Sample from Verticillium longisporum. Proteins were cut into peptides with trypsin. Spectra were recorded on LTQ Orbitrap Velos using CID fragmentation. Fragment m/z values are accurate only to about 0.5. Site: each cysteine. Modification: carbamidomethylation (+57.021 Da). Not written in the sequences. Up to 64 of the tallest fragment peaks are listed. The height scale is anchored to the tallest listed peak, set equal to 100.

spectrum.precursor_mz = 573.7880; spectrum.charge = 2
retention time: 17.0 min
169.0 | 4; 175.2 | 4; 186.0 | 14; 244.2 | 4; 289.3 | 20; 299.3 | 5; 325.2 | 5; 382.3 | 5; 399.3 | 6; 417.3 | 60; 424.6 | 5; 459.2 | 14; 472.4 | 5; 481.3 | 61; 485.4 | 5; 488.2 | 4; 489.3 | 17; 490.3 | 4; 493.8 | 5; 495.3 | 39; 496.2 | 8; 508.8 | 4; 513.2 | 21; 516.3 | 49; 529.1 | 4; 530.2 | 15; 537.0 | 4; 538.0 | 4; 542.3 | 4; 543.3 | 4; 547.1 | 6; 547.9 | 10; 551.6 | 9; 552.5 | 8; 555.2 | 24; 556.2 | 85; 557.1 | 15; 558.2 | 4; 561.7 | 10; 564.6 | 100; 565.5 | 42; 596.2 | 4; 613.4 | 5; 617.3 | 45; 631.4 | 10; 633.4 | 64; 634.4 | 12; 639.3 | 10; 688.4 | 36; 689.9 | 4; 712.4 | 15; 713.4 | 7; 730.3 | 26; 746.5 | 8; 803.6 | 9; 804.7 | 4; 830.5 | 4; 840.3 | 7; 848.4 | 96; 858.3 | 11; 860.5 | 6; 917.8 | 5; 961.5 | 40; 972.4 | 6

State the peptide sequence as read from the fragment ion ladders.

Neutral mass 1145.561 Da (precursor m/z 573.7880, 2+).

y-ion ladder, read starting at the C-terminus, from H2O plus a proton (19.018):
y1 175.2: +156.2 = R
y2 289.3: +114.1 = N
y3 417.3: +128.0 = K/Q
y4 516.3: +99.0 = V
y5 617.3: +101.0 = T
y6 688.4: +71.1 = A
y7 848.4: +160.0 = C(+57.02)
y8 961.5: +113.1 = L/I
From: last y ion; to: whole peptide (MH+); difference: 185.1 = possibly A + N, or G + K/Q (order not shown)

b series | from N-terminus | start H+ (1.007):
b2 186.0: +185.0 = possibly A + N, or G + K/Q (order not shown)
b3 299.3: +113.3 = L/I
b4 459.2: +159.9 = C(+57.02)
b5 530.2: +71.0 = A
b6 631.4: +101.2 = T
b7 730.3: +98.9 = V
b8 858.3: +128.0 = K/Q
b9 972.4: +114.1 = N
Step from the final b ion to the whole peptide (MH+ - H2O): 156.2 = R

Partial sequence: <gap 185.0>LCATV(K/Q)NR. Read L as L or I.

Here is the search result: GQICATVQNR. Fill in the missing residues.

185.0: GQ, 185.080 by calculation
The whole peptide comes to 1145.561 Da, against 1145.561 measured.

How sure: 0.99
Explained peaks: 175.2 (y1 +R), 289.3 (y2 +N), 417.3 (y3 +Q), 516.3 (y4 +V), 617.3 (y5 +T), 688.4 (y6 +A), 848.4 (y7 +C), 961.5 (y8 +I), 481.3 (y8++), 186.0 (b2 +GQ), 299.3 (b3 +I), 459.2 (b4 +C), 530.2 (b5 +A), 631.4 (b6 +T), 730.3 (b7 +V), 858.3 (b8 +Q), 972.4 (b9 +N), 399.3 (y3-H2O), 169.0 (b2-NH3), 513.2 (b5-NH3), 613.4 (b6-H2O), 712.4 (b7-H2O), 564.6 (precursor-H2O++)